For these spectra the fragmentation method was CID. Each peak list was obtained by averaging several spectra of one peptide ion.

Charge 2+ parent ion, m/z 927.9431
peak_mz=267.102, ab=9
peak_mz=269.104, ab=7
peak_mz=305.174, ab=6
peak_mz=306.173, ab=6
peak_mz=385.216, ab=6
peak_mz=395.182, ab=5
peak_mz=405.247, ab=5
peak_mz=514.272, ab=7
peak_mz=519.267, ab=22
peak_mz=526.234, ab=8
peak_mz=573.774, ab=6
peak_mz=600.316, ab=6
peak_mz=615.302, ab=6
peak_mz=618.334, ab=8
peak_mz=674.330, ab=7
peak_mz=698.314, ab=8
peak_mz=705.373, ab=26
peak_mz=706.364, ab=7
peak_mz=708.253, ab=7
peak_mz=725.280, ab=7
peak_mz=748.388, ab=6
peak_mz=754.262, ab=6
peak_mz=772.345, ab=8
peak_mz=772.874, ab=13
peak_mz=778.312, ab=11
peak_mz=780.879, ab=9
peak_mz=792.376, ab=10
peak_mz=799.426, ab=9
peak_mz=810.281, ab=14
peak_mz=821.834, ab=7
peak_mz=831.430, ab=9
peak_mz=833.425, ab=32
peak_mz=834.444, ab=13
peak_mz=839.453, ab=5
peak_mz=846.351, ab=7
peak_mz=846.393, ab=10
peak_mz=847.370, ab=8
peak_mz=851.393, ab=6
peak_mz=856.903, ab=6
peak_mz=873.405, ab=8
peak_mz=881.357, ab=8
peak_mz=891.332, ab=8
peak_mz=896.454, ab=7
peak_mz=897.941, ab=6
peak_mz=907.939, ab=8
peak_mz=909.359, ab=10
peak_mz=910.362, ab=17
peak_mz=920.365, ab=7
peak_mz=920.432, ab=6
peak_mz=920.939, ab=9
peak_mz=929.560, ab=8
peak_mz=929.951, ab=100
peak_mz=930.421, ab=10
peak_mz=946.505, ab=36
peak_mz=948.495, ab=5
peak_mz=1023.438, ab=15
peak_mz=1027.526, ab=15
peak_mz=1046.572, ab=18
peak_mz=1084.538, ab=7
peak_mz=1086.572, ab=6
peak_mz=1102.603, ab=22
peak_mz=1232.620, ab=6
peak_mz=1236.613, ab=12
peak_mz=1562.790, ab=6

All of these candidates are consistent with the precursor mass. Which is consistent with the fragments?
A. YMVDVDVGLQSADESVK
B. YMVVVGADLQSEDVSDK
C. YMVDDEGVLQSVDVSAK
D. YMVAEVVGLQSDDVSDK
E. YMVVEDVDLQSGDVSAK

YMVDDEGVLQSVDVSAK, candidate C. Match counts for b and y ions: 2 for A, 3 for B, 11 for C, 3 for D and 4 for E.

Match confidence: high, 99%
Fragment assignments:
* 305.17 = y3
* 519.27 = y5
* 618.33 = y6
* 705.37 = y7
* 833.43 = y8
* 946.51 = y9
* 1102.60 = y11
* 780.88 = y15 2+
* 846.39 = y16 2+
* 810.28 = b7
* 909.36 = b8
* 600.32 = y6-H2O
* 514.27 = y10-H2O 2+
* 891.33 = b8-H2O
* 881.36 = a8